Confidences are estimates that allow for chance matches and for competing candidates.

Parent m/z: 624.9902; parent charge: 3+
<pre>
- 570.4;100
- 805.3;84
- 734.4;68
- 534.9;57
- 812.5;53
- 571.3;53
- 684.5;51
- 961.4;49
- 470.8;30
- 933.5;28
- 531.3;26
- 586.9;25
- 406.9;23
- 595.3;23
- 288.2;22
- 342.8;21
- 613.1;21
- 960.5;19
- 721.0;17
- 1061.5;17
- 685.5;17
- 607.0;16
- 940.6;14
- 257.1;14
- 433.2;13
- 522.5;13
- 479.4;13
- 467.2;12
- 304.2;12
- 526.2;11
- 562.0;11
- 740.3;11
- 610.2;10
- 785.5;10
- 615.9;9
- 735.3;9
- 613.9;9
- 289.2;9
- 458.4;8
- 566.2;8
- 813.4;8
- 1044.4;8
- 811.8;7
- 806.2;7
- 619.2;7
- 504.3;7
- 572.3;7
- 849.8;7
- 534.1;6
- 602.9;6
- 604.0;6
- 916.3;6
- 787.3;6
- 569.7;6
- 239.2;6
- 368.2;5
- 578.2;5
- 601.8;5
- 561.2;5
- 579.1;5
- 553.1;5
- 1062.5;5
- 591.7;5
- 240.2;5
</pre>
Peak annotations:
mz,ion
304.2,y2 +ER
433.2,y3 +E
504.3,y4 +A
734.4,y6 +DD
805.3,y7 +A
933.5,y8 +Q
467.2,y8(2+)
1061.5,y9 +Q
531.3,y9(2+)
595.3,y10(2+) +Q
684.5,b4
812.5,b5 +Q
940.6,b6 +Q
534.9,b7(2+) +Q
570.4,b8(2+) +A
721.0,b11(2+) +DDA
785.5,b12(2+) +E
1044.4,y9-NH3
522.5,y9-H2O(2+)
735.3,y6 isotope
806.2,y7 isotope
813.4,b5 isotope
1062.5,y9 isotope
Top candidate: [TMT6plex]-IQ[Deamidated]VLQQQADDAEER
Reliability: 95%
Alternatives: none in contention
Modified residues: a TMT 6/10/11-plex tag on the N-terminus and deamidation on Q2; Molecular formula: C75[13C]4H130N21[15N]O30; Mass error: +3.2 ppm; Share of listed intensity explained: 55%; Cleavages seen: 8 of 13

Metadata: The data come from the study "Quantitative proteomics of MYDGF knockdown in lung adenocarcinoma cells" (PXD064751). Source species: Homo sapiens. The study examines which biological processes MYDGF regulates in lung cells, following its identification as a candidate regulator in EGFR wild-type lung adenocarcinoma. Cells from a normal lung fibroblast line, an EGFR wild-type and an EGFR-mutant adenocarcinoma line were treated with control or MYDGF siRNA and compared by TMT 6-plex proteomics. All six runs are strong cation exchange fractions of one pooled TMT mix. The proteins underwent trypsin digestion. Precursors were fragmented using CID; instrument: Orbitrap Fusion Lumos. The fragment scans are low resolution (about ±0.5 m/z).